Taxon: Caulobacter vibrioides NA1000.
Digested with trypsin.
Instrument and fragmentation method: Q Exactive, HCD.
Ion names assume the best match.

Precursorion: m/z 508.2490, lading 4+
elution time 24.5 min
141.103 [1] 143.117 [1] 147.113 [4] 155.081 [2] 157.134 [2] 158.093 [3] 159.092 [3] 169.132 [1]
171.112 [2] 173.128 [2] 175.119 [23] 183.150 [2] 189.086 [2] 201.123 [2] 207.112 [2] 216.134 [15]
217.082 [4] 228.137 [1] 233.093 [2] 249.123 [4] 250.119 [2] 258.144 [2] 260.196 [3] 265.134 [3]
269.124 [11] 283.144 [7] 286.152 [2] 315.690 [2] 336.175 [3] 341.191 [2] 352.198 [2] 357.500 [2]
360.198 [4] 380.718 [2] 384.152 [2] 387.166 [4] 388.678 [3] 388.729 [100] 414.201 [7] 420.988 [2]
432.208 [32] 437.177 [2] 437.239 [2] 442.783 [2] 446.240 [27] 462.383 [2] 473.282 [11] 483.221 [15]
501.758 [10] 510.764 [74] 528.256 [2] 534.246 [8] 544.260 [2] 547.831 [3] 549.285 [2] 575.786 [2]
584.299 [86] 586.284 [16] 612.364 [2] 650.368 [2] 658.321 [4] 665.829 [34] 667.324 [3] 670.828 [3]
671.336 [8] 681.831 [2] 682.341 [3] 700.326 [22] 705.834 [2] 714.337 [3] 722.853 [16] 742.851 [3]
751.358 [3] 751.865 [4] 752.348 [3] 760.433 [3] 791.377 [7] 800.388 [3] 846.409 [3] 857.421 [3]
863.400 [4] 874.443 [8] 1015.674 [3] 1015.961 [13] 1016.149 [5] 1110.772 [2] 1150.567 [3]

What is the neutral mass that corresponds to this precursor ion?
First m/z − 1.00728, then × 4: 2028.967 Da.

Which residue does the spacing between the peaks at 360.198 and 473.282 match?
The distance between the peaks is 113.084, which fits the residue mass of leucine or isoleucine (L/I), 113.084.

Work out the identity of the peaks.
y_1 175.119, y_3 360.198, y_4 473.282, y_6²⁺ 388.729, y_7²⁺ 446.240, y_8²⁺ 510.764, y_9²⁺ 584.299, y_10²⁺ 665.829, y_11²⁺ 722.853, y_12²⁺ 751.358, b_2 216.134, b_3²⁺ 159.092, b_4 432.208, b_5²⁺ 265.134, b_6 586.284, b_7 700.326, y_1-NH3 158.093, y_2-NH3 286.152, y_7-H2O²⁺ 437.239, y_8-H2O²⁺ 501.758, y_9-NH3 1150.567, y_9-NH3²⁺ 575.786, y_11-NH3²⁺ 714.337, y_12-NH3²⁺ 742.851, y_13-NH3²⁺ 791.377, b_4-H2O 414.201, int(LG-CO) 143.117, int(PG) 155.081, int(LG) 171.112, int(TD-CO) 189.086, int(TD) 217.082, int(PGN) 269.124, int(DPGN) 384.152, y_12²⁺ isotope 751.865

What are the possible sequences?
SKTDPGNYFEDFRLGQR
Estimated confidence: very high, 99%
Other possibilities: none

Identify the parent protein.
Dehydrogenase with MaoC-like domain/dehydrogenase with MaoC-like domain (CCNA_03771, A0A0H3CE00), residues 2 to 18.

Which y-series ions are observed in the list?
y1, y3, y4, y6, y7, y8, y9, y10, y11 and y12.

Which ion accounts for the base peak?
You are looking at y_6²⁺ at m/z 388.729, which corresponds to the last 6 residues (FRLGQR), charge 2+.